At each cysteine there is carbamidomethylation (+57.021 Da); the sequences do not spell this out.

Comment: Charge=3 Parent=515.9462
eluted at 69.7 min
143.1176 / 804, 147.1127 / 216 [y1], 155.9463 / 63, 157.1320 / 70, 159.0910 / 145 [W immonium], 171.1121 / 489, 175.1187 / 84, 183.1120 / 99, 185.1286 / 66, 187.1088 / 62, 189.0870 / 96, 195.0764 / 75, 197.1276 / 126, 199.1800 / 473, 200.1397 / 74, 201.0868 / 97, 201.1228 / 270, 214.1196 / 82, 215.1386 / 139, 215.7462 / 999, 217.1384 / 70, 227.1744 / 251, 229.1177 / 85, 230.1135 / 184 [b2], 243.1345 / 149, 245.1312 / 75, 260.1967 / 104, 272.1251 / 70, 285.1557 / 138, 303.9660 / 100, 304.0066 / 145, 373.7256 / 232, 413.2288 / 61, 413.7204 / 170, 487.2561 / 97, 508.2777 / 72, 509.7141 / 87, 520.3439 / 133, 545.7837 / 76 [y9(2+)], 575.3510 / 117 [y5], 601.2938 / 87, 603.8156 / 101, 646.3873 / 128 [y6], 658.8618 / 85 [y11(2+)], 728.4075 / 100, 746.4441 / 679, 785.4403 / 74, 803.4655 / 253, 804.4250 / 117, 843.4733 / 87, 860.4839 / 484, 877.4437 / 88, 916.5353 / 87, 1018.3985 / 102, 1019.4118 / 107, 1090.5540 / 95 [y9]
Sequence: TQLIEEWANSVKK
ID confidence: 90%
Mods: none; Calculated monoisotopic mass: 1544.8199 Da; Precursor mass error: -2.0 ppm; Intensity explained: 11%; Bond coverage: 5 of 12; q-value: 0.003

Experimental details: The analysed material came from Bos taurus. Recorded for this sample: material: testes parenchyma. The digest was prepared with trypsin. Acquired on Q Exactive with HCD.